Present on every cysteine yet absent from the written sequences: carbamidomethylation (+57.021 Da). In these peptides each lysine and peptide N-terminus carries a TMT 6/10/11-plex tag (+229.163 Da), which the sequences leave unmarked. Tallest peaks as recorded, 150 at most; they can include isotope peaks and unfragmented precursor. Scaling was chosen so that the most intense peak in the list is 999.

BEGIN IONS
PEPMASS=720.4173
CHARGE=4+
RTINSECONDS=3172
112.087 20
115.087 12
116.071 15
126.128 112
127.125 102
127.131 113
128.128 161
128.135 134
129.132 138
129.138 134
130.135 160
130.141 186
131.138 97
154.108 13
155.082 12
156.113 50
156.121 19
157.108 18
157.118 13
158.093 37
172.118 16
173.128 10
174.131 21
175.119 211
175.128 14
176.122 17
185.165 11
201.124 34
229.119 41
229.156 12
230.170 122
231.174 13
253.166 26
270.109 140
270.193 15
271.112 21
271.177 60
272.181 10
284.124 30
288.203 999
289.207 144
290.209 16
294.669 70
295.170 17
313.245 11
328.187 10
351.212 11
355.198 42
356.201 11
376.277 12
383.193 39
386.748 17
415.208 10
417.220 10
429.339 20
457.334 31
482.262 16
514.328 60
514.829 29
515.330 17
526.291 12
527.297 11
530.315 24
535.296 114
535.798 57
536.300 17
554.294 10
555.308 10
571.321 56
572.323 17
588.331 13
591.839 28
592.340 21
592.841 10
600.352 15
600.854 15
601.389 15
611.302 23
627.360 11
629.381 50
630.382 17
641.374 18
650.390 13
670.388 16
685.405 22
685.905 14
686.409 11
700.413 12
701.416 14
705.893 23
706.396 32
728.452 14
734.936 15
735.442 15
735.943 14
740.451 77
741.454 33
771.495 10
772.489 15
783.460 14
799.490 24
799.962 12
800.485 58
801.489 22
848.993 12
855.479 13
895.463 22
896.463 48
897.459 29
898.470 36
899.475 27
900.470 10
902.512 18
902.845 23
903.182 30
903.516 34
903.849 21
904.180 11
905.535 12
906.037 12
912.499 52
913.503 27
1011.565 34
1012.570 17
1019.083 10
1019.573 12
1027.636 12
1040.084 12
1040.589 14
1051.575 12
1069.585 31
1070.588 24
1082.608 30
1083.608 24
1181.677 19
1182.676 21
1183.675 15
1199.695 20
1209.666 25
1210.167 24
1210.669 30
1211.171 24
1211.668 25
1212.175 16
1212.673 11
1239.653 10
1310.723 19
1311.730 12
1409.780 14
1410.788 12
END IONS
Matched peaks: nothing assigned
Top candidate: no confident match
Observed mass: 2877.640 Da

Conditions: Organism: Mus musculus. The sample: strain: C57BL/6 background; material: tibialis anterior muscle; health: mixed: healthy and Duchenne muscular dystrophy models; time: 80 weeks of age; multiplexed genotypes: wild type, mdx, mdx52 (3 mice each); fraction: IEF fraction 36. enzyme=trypsin. Mass spectrometer Q Exactive, fragmentation HCD.